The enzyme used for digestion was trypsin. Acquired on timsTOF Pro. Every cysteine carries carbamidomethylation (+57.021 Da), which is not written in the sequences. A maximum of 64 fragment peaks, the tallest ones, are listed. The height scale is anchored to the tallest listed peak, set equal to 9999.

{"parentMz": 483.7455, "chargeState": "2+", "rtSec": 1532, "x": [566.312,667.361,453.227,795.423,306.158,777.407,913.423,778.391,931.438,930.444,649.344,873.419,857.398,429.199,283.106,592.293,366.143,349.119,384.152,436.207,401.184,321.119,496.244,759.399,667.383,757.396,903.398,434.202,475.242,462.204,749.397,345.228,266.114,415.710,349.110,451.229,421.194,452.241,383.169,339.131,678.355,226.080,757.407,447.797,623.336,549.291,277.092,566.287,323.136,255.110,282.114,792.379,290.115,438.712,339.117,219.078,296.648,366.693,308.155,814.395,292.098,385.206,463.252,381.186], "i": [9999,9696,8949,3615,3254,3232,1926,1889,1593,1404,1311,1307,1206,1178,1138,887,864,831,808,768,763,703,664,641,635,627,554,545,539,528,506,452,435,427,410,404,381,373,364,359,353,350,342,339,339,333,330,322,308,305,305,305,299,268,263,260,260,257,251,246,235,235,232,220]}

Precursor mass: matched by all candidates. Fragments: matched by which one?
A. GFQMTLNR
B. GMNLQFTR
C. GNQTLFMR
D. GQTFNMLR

Option C: GNQTLFMR. Matched b and y ion counts: 1 for A, 1 for B, 7 for C and 2 for D.

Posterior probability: 0.99
Assigned peaks:
b3-NH3: 283.106
y2: 306.158
b4-H2O: 383.169
b4-NH3: 384.152
b4: 401.184
y3-NH3: 436.207
y3: 453.227
b5-H2O: 496.244
y4-NH3: 549.291
y4: 566.312
y5-H2O: 649.344
y5: 667.361
y6-H2O: 777.407
y6-NH3: 778.391
b7: 792.379
y6: 795.423